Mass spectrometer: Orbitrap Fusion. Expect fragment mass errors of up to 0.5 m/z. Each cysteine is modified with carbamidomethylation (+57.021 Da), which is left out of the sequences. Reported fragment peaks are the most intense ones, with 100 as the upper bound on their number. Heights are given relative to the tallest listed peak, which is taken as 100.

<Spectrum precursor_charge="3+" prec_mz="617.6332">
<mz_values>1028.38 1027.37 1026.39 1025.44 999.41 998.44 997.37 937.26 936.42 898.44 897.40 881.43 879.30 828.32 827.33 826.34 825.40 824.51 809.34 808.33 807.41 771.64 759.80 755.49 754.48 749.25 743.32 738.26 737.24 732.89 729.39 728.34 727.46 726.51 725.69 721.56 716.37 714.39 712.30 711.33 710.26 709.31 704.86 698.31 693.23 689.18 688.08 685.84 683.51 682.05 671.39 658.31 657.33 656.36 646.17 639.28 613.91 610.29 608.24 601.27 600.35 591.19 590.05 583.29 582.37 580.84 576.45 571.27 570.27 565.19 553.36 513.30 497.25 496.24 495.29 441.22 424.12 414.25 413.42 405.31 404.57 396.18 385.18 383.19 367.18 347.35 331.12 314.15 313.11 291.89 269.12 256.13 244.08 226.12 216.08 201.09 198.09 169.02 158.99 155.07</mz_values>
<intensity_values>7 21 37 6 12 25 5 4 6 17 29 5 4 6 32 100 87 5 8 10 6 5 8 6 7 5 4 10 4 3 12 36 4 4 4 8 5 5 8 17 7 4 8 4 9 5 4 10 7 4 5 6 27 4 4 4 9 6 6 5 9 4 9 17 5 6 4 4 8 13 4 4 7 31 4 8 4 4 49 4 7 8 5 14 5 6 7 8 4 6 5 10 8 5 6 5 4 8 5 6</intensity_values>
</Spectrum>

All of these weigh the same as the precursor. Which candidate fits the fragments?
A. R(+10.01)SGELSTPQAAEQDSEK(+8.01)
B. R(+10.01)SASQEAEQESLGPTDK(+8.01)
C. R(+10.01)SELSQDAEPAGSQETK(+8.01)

C
Matching b and y ions: 6 for A, 4 for B and 19 for C.

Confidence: 0.99
Interpreted peaks:
m/z 155.07: y1
m/z 226.12: a2
m/z 256.13: y2
m/z 367.18: y3-18
m/z 383.19: b3
m/z 385.18: y3
m/z 413.42: y8^2+
m/z 496.24: b4
m/z 497.25: b4 isotope
m/z 565.19: b5-18
m/z 583.29: b5
m/z 600.35: y5
m/z 601.27: y5 isotope
m/z 639.28: y6-18
m/z 657.33: y6
m/z 658.31: y6 isotope
m/z 711.33: b6
m/z 712.30: b6 isotope
m/z 728.34: y7
m/z 729.39: y7 isotope
m/z 808.33: b7-18 or y8-17
m/z 825.40: y8
m/z 826.34: b7
m/z 827.33: b7 isotope
m/z 897.40: b8
m/z 898.44: b8 isotope
m/z 1025.44: y10
m/z 1026.39: b9
m/z 1027.37: b9 isotope